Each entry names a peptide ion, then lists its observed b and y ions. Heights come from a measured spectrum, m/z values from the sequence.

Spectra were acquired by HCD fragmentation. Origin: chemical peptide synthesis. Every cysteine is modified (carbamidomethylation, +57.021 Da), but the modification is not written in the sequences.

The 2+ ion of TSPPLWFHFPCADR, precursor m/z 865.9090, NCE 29
175.119: 80 (y1+)
189.087: 10 (b2+)
383.193: 10 (b4+)
496.277: 10 (b5+)
618.266: 140 (y5+)
674.816: 20 (y10++)
682.356: 30 (b6+)
723.343: 110 (y11++)
765.335: 120 (y6+)
771.869: 999 (y12++)
815.385: 30 (y13++)
829.424: 20 (b7+)
902.394: 140 (y7+)
966.483: 20 (b8+)
1049.462: 150 (y8+)
1113.552: 10 (b9+)
1235.542: 90 (y9+)
1348.625: 40 (y10+)
1445.678: 100 (y11+)

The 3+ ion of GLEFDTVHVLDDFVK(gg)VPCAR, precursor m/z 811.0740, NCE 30
171.113: 200 (b2+)
175.119: 40 (y1+)
246.156: 10 (y2+)
252.123: 30 (y4++)
300.155: 90 (b3+)
406.187: 30 (y3+)
422.727: 100 (y6++)
472.261: 80 (y7++)
503.239: 999 (y4+)
545.795: 20 (y8++)
562.251: 20 (b5+)
602.308: 430 (y5+)
603.308: 100 (y9++)
663.298: 10 (b6+)
671.320: 30 (b12++)
762.367: 10 (b7+)
835.428: 110 (y13++)
844.446: 480 (y6+)
884.962: 20 (y14++)
899.426: 40 (b8+)
915.457: 40 (b15++)
935.486: 30 (y15++)
943.514: 100 (y7+)
964.991: 10 (b16++)
992.999: 70 (y16++)
998.494: 70 (b9+)
1066.533: 130 (y17++)
1090.583: 40 (y8+)
1111.578: 40 (b10+)
1131.055: 100 (y18++)
1205.609: 30 (y9+)
1226.605: 30 (b11+)
1320.636: 30 (y10+)
1341.632: 90 (b12+)
1433.721: 50 (y11+)
1488.701: 80 (b13+)
1532.789: 20 (y12+)
1587.769: 70 (b14+)
1669.848: 10 (y13+)

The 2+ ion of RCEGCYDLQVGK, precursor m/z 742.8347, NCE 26
147.113: 180 (y1+)
204.134: 849 (y2+)
303.203: 649 (y3+)
317.139: 30 (b2+)
431.261: 180 (y4+)
446.182: 130 (b3+)
471.166: 200 (b7++)
503.203: 10 (b4+)
527.708: 310 (b8++)
544.345: 549 (y5+)
591.737: 270 (b9++)
641.271: 140 (b10++)
659.372: 50 (y6+)
663.234: 100 (b5+)
669.782: 40 (b11++)
822.436: 30 (y7+)
826.297: 140 (b6+)
941.324: 999 (b7+)
1039.488: 80 (y9+)
1054.408: 360 (b8+)
1182.467: 779 (b9+)
1281.535: 539 (b10+)
1328.561: 20 (y11+)
1338.557: 170 (b11+)

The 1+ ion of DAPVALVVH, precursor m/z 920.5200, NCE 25
156.077: 90 (y1+)
255.145: 240 (y2+)
284.124: 30 (b3+)
354.214: 230 (y3+)
383.193: 70 (b4+)
454.230: 280 (b5+)
467.298: 120 (y4+)
538.335: 130 (y5+)
567.314: 719 (b6+)
666.382: 999 (b7+)
734.456: 170 (y7+)
765.451: 500 (b8+)
805.493: 130 (y8+)

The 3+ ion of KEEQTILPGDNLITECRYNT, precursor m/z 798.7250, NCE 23
120.066: 60 (y1+)
234.108: 90 (y2+)
365.193: 20 (b6++)
397.172: 20 (y3+)
421.735: 10 (b7++)
470.261: 10 (b8++)
472.201: 110 (y7++)
515.246: 30 (b4+)
528.743: 130 (y8++)
553.273: 80 (y4+)
613.307: 290 (b11++)
616.294: 50 (b5+)
669.849: 899 (b12++)
713.304: 240 (y5+)
726.391: 170 (b13++)
729.378: 330 (b6+)
776.857: 589 (y13++)
833.399: 160 (y14++)
841.436: 20 (b15++)
842.462: 779 (b7+)
921.451: 10 (b16++)
943.394: 999 (y7+)
999.502: 50 (b17++)
1056.478: 330 (y8+)
1081.033: 160 (b18++)
1111.563: 50 (b10+)
1138.055: 60 (b19++)
1169.562: 20 (y9+)
1225.606: 130 (b11+)
1338.690: 110 (b12+)

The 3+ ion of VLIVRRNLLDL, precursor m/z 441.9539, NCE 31
132.102: 60 (y1+)
213.160: 60 (b2+)
247.129: 50 (y2+)
426.282: 10 (b7++)
482.824: 40 (b8++)
499.809: 220 (y8++)
539.366: 60 (b9++)
556.351: 999 (y9++)
596.880: 340 (b10++)
612.893: 759 (y10++)

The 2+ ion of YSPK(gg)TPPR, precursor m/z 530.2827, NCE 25
251.103: 60 (b2+)
369.224: 60 (y3+)
405.235: 999 (y6++)
448.751: 70 (y7++)
470.272: 40 (y4+)
590.293: 10 (b4+)
691.341: 20 (b5+)
712.410: 10 (y5+)
809.463: 150 (y6+)

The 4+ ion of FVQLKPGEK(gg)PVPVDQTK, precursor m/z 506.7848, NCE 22
247.144: 250 (b2+)
308.694: 10 (b5++)
344.187: 539 (y6++)
375.203: 110 (b3+)
381.217: 10 (b9+++)
413.568: 20 (b10+++)
442.248: 30 (y8++)
446.591: 470 (b11+++)
450.253: 10 (b8++)
478.942: 60 (b12+++)
488.287: 50 (b4+)
491.246: 140 (y4+)
511.964: 20 (b13+++)
550.646: 30 (y14+++)
563.317: 10 (y9++)
571.322: 20 (b9++)
590.314: 120 (y5+)
593.332: 270 (y15+++)
616.382: 20 (b5+)
626.355: 50 (y16+++)
626.676: 50 (b16+++)
669.382: 140 (b11++)
687.367: 999 (y6+)
704.875: 40 (y12++)
825.465: 10 (y14++)
883.488: 30 (y8+)

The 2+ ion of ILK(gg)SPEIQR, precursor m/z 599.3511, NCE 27
175.119: 60 (y1+)
227.175: 120 (b2+)
303.178: 60 (y2+)
416.262: 50 (y3+)
469.313: 340 (b3+)
486.267: 559 (y7++)
542.809: 430 (y8++)
545.304: 30 (y4+)
556.345: 70 (b4+)
642.357: 599 (y5+)
729.389: 999 (y6+)
782.441: 10 (b6+)
895.525: 20 (b7+)
971.527: 549 (y7+)
1023.583: 20 (b8+)
1084.611: 50 (y8+)